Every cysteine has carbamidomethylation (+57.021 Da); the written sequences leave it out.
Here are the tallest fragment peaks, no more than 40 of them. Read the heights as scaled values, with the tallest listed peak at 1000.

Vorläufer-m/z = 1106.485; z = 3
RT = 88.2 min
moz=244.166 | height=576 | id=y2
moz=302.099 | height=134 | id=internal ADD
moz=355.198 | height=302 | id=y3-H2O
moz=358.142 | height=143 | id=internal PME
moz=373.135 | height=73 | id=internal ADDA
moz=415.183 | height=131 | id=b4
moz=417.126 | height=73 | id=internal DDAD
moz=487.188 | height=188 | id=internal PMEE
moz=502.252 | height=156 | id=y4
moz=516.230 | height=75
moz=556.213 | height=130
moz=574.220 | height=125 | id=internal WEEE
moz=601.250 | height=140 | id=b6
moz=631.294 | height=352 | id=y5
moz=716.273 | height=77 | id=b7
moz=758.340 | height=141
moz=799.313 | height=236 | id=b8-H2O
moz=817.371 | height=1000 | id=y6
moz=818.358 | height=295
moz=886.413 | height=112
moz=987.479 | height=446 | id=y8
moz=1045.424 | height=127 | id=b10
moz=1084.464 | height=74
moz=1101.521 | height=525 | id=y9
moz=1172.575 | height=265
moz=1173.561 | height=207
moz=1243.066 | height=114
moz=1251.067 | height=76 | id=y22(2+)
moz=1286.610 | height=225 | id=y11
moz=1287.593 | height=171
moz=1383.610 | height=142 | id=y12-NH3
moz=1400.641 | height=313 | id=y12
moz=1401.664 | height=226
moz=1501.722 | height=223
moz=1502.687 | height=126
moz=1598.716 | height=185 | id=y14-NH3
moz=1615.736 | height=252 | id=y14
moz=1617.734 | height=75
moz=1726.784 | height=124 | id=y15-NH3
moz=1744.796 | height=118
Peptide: LADDADDTPMEESALQNTNNANGIWEEEPK
Probability correct: 99%
Mods: none; Intensity explained: 72%; Bonds covered: 14 of 29

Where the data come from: Sample organism: Homo sapiens. Sample conditions: treatment: SP1 motif DNA; method: label-free; digestion: trypsin and LysC. The proteins had been digested by trypsin. Fragmented using HCD.